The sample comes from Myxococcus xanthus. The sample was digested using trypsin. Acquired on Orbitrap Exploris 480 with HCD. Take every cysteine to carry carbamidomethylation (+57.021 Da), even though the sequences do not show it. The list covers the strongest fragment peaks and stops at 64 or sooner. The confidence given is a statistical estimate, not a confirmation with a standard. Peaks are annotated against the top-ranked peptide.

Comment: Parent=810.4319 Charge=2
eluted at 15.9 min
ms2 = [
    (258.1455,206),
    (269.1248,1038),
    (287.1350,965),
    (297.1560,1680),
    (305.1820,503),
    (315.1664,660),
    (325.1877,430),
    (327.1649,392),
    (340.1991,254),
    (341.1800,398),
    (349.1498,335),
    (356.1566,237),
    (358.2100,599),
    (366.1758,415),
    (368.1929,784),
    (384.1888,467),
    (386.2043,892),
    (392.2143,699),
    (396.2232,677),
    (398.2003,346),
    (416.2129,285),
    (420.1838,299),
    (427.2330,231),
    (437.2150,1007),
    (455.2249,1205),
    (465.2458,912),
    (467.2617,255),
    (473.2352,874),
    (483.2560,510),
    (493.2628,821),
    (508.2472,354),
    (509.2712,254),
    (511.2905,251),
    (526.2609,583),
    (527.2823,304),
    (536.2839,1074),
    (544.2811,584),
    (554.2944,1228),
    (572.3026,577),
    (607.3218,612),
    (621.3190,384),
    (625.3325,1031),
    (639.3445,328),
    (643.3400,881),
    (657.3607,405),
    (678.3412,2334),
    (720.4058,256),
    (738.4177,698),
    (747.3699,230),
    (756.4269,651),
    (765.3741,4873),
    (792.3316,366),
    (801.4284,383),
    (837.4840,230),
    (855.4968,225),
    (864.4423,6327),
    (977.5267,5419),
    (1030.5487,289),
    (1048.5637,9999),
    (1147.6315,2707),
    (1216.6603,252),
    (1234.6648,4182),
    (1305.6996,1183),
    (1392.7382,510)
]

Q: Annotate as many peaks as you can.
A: y3+ +SAK at 305.1820, y4+ +S at 392.2143, y5+ +T at 493.2628, y6+ +Q at 621.3190, y7+ +G at 678.3412, y8+ +S at 765.3741, y9+ +V at 864.4423, y10+ +I at 977.5267, y11+ +A at 1048.5637, y12+ +V at 1147.6315, y13+ +S at 1234.6648, y14+ +A at 1305.6996, y15+ +S at 1392.7382, b4+ at 315.1664, b5+ +A at 386.2043, b6+ +S at 473.2352, b7+ +V at 572.3026, b8+ +A at 643.3400, b9+ +I at 756.4269, b10+ +V at 855.4968, y8-H2O+ at 747.3699, y11-H2O+ at 1030.5487, y13-H2O+ at 1216.6603, b4-H2O+ at 297.1560, b5-H2O+ at 368.1929, b6-H2O+ at 455.2249, b7-H2O+ at 554.2944, b8-H2O+ at 625.3325, b9-H2O+ at 738.4177, b10-H2O+ at 837.4840, a5+ at 358.2100, precursor-H2O++ at 801.4284, internal ASV at 258.1455, internal GQT-H2O at 269.1248, internal GQT at 287.1350

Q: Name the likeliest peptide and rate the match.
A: VGASASVAIVSGQTSSAK
Confidence in the match: 0.99
Could also be: none found

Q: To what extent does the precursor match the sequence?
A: The m/z calculates to 810.4336, so the error is -2.1 ppm.

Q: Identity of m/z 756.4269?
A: It is b9+ at m/z 756.4269: the first 9 residues (VGASASVAI), charge 1+.